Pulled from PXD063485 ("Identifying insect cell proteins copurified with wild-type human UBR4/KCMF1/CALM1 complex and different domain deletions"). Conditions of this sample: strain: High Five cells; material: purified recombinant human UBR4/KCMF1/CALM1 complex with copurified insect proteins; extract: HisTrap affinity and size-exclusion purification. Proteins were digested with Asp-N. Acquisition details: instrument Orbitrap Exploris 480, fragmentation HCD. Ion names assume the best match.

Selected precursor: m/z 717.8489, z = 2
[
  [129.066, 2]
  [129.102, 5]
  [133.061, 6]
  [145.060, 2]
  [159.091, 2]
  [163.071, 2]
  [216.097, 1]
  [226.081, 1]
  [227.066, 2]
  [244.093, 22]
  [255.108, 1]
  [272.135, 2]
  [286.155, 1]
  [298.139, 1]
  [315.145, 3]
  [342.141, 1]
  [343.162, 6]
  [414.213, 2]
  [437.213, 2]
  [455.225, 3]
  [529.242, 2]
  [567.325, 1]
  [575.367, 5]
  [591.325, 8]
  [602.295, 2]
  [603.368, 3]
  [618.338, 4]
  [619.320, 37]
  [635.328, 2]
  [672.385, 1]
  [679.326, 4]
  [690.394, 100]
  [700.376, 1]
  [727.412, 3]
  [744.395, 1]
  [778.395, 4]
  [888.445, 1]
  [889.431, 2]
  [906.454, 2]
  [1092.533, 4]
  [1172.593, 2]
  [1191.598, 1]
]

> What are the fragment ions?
{"163.071": "y2", "679.326": "y7", "778.395": "y8", "906.454": "y9", "1092.533": "y10", "1191.598": "y11", "244.093": "b2", "343.162": "b3", "529.242": "b4", "145.060": "y2-H2O", "888.445": "y9-H2O", "889.431": "y9-NH3", "226.081": "b2-H2O", "227.066": "b2-NH3", "216.097": "a2", "414.213": "internal QVW", "159.091": "Imm-W"}

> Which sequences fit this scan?
1. DQVWQVKTTEGSG (prob. 99%)

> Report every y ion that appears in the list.
y2, y7, y8, y9, y10 and y11.

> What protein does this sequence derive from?
Venom dipeptidyl peptidase 4 (LOC113501552, A0A7E5WD01), residues 78 to 90.

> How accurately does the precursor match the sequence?
The mass error is +3.2 ppm, as the calculated m/z is 717.8466.

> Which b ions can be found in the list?
b2, b3 and b4.